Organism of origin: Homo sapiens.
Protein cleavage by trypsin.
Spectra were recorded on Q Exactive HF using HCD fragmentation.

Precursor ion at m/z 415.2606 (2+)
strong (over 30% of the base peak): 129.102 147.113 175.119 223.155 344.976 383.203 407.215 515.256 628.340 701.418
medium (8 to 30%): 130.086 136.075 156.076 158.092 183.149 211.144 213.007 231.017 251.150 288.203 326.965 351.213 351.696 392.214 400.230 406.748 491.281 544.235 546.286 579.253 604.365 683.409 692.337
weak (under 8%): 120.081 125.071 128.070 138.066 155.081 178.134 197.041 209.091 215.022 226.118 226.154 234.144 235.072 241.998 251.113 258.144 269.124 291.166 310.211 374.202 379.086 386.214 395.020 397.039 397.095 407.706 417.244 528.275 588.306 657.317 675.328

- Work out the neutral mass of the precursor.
  828.507 Da, obtained as 2 × (m/z − 1.00728).

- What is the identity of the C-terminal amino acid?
  K (lysine).

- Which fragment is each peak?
    129.102 y1-H2O
  701.418 y7
  147.113 y1
  392.214 y4
  604.365 y6
  351.213 y7++
  491.281 y5
  130.086 y1-NH3
  211.144 b4-NH3++
  406.748 p-NH3++
  683.409 b7
  234.144 y2
  226.154 b2
  291.166 y3
  310.211 internal PLV
  374.202 y4-H2O
  258.144 internal VTG

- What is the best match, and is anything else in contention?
  KPLVTGSK
How sure: secure
Also possible: none close

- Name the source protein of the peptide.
  Conserved oligomeric Golgi complex subunit 2 (COG2, Q14746), residues 476 to 483.

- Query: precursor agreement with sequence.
  That is an error of -0.3 ppm, since the calculated m/z is 415.2607.